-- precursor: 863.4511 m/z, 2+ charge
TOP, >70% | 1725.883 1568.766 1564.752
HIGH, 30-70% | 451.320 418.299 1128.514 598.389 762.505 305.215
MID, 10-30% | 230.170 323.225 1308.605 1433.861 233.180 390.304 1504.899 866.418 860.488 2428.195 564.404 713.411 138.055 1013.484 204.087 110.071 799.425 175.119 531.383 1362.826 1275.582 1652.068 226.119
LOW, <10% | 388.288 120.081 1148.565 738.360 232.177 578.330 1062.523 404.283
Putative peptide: [+304.2071]-IC[+57.0215]C[+57.0215]QFDFK[+304.2071] [very high]
Modified residues: a TMTpro tag on the N-terminus, carbamidomethylation on C2, carbamidomethylation on C3 and a TMTpro tag on K8 | Elemental formula: C65[13C]14H122N14[15N]4O20S2 | Calculated mass: 1724.8875 Da | Precursor mass error: +0.1 ppm | Matched intensity: 38% | Bond coverage: 7 of 7 | Observed mass: 1724.888 Da | Order not shown by the fragments: none
Fragment assignments: 451.32 [y1]; 418.30 [b1]; 1128.51 [b6]; 598.39 [y2]; 305.22 [intact tag]; 1308.61 [y7]; 390.30 [a1]; 866.42 [b4]; 860.49 [y4]; 713.41 [y3]; 1013.48 [b5]; 1275.58 [b7]; 120.08 [imm(F)]; 1148.57 [y6]; 738.36 [b3]; 578.33 [b2]

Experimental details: Sample species: Rattus norvegicus. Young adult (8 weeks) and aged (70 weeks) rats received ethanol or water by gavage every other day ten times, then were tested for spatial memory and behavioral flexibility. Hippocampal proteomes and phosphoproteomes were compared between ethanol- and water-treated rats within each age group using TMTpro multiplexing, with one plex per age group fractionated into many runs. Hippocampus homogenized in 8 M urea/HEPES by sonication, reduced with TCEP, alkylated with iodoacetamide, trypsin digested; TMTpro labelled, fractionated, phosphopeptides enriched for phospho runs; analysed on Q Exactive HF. Recorded for this sample: material: hippocampus; time: aged (70 weeks old at start); tmt mix: ethanol gavage and water gavage rats; fraction: 10. Proteins were proteolysed with trypsin. Spectra were acquired on Q Exactive HF.